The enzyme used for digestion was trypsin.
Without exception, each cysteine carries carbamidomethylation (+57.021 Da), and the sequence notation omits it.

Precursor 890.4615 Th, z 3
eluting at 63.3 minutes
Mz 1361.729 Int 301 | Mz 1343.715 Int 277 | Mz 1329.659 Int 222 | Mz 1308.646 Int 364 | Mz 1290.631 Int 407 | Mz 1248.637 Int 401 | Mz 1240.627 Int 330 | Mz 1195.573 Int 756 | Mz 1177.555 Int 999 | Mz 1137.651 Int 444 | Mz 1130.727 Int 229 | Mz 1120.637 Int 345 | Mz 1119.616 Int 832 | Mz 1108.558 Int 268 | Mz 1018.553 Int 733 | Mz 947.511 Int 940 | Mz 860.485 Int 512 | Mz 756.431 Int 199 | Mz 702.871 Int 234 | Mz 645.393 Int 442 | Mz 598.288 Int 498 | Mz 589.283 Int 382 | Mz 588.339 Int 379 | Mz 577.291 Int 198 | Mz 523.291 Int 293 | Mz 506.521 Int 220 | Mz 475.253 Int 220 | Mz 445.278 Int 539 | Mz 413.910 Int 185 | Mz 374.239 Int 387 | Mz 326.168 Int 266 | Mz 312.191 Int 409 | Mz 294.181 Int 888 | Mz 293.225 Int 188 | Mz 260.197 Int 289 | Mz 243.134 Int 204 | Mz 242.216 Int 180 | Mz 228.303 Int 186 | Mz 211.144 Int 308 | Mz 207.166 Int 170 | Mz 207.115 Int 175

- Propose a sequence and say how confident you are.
  YPTLISSTMNSIIETASSQSIANLK, 0.99

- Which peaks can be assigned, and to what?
  260.197 y2
374.239 y3
445.278 y4
645.393 y6
860.485 y8
947.511 y9
1018.553 y10
1248.637 y12
1361.729 y13
475.253 b4
588.339 b5
1195.573 b11
1308.646 b12
756.431 y7-NH3
1343.715 y13-H2O
1177.555 b11-H2O
1290.631 b12-H2O
243.134 IE internal
294.181 PTL-H2O internal
312.191 PTL internal

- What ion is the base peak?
  The ion at m/z 1177.555 is b11-H2O, corresponding to the first 11 residues (YPTLISSTMNS), charge 1+ after loss of water.

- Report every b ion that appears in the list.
  b4, b5, b11 and b12.